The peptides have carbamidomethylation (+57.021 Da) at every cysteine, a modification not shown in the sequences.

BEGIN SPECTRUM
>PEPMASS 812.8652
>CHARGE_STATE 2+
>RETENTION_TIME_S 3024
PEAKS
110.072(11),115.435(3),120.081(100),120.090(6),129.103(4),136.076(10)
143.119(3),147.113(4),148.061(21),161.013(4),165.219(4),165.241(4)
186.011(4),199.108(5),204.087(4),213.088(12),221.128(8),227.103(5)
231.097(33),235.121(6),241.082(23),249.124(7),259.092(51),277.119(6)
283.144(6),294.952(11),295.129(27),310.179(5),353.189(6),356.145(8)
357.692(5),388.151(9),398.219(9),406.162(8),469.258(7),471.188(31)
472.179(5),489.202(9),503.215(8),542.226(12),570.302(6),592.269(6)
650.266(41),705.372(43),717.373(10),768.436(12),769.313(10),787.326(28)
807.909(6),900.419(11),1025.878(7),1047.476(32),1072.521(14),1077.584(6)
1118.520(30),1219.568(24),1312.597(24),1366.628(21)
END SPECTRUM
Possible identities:
* EEFTAFLHPEEFE (confident)
PTMs: none
Precursor error: +4.0 ppm
Protein: Reticulocalbin-1 (RCN1, Q15293)
Neutral mass: 1623.716 Da
Residues the ladder does not order: none
Identified fragments:
120.081: imm(F)
259.092: b2
650.266: y5
231.097: a2
1047.476: y8
1118.520: y9
787.326: y6
295.129: y2
1219.568: y10
1312.597: b11-H2O
241.082: b2-H2O
1366.628: y11
148.061: y1
1072.521: b9
900.419: y7
110.072: imm(H)
769.313: y6-H2O
388.151: b3-H2O
398.219: int FLH
489.202: b4-H2O
356.145: int PEE
503.215: int PEEF
406.162: b3
221.128: int FT-CO
249.124: int FT
469.258: int AFLH
235.121: int HP
592.269: b10-H2O²⁺
277.119: y2-H2O
199.108: int PE-CO
227.103: int PE

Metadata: The sample analysed here came from Homo sapiens. Precursor fragmentation: HCD.